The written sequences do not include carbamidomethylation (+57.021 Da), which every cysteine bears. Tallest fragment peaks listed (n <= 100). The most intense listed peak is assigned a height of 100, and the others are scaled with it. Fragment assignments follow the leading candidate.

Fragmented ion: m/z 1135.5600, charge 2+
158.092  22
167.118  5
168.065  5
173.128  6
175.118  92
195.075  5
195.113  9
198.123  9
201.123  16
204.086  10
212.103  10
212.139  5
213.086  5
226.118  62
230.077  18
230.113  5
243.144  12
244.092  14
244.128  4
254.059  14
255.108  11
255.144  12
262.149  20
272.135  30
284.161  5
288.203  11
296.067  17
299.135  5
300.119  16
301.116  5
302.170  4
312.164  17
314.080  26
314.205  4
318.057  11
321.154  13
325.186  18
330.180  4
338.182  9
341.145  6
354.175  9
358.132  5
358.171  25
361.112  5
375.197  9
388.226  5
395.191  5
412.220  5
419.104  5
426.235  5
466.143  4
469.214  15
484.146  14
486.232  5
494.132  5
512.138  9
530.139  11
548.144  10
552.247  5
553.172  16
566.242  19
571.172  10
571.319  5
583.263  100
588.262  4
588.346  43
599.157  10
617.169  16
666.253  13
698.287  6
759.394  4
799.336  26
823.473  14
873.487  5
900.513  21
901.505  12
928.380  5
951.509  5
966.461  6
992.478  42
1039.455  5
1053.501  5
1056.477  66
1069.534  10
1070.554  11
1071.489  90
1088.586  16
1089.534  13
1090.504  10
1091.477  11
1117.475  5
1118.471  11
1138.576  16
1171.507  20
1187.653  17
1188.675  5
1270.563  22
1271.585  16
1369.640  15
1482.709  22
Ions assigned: y4 at 583.263, y1 at 175.118, y8 at 1056.477, b3-NH3 at 226.118, y6 at 799.336, b4 at 358.171, y1-NH3 at 158.092, y10 at 1270.563, y12 at 1482.709, y9 at 1171.507, y4-NH3 at 566.242, int(GGD) at 230.077, y3 at 469.214, y11 at 1369.640, y2-NH3 at 321.154, b3 at 243.144, y2 at 338.182, b4-NH3 at 341.145, y5 at 698.287, b18++ at 966.461, y8-NH3 at 1039.455, int(GGDQ) at 358.132, b5 at 486.232, int(TSL-H2O) at 284.161, y7 at 928.380, int(TSL) at 302.170, int(SLL) at 314.205
Likeliest peptide: KGGDQTSLLVVDKETDNMYR at M+1 - 90%
PTMs: none
Theoretical neutral mass: 2268.1056 Da
Share of listed intensity explained: 41%
Bonds covered: 15 of 19
Measured neutral mass: 2269.105 Da (M+1 peak)

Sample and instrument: organism=Homo sapiens. Sample conditions: material: urinary exosomes. The peptides result from digestion with trypsin. Fragmentation was done with HCD.